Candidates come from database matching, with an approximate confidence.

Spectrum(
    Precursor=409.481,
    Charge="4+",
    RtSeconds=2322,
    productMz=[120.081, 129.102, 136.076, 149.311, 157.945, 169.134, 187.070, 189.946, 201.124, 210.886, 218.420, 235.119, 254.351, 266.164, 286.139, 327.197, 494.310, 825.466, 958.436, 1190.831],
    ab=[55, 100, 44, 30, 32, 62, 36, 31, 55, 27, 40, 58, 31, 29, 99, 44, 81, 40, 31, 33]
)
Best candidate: VGEVTPVQPPHPLHK (weak)
Measured neutral mass: 1633.895 Da
Explained peaks:
129.102: a2
286.139: b3
494.310: y4
825.466: y7

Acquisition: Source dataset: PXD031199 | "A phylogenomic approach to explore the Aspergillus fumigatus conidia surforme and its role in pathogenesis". Sample details: material: conidial surface peptides (trypsin shaving); medium: potato dextrose agar. The enzyme used for digestion was trypsin. What were the spectra measured on? Q Exactive HF.